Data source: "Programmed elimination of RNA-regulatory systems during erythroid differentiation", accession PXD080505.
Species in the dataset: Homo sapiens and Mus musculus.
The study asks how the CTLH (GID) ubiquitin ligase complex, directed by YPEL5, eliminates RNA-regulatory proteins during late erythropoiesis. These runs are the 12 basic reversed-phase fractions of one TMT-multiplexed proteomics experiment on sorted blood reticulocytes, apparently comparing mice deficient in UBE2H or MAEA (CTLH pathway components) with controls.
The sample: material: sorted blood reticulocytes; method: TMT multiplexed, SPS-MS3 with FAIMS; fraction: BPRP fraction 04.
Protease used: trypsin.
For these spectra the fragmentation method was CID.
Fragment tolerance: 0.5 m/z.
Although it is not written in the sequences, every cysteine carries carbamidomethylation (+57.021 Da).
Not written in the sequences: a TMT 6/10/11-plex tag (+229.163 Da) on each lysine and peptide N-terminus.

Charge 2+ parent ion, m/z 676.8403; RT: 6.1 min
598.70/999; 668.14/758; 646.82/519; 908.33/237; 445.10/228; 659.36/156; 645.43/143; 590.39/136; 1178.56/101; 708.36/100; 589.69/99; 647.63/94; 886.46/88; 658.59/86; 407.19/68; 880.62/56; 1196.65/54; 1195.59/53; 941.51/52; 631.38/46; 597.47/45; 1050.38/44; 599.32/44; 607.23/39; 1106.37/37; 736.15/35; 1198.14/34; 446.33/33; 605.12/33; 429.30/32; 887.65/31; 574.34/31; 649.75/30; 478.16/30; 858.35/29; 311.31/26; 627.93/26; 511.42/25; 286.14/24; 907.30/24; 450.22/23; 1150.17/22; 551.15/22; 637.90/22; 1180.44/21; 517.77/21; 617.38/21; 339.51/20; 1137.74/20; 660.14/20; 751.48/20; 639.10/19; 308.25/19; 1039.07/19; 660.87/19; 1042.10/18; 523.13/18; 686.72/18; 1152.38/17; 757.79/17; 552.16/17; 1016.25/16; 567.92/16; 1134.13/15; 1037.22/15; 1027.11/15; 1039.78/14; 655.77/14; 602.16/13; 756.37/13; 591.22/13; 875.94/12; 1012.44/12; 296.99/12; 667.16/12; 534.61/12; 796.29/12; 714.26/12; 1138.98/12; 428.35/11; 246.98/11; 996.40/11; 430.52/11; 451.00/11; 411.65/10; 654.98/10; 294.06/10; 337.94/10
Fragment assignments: 445.10: y_4, 574.34: y_5, 645.43: y_6, 429.30: b_2, 708.36: b_4, 908.33: b_6, 1050.38: b_8, 1178.56: b_9, 286.14: y_2-NH3, 907.30: y_8-NH3, 668.14: precursor-H2O++
Suggested sequence: AQQEAEAAQR with a sodium ion in place of a proton (+21.982 Da); the site is not settled [probable]
Precursor neutral mass: 1351.666 Da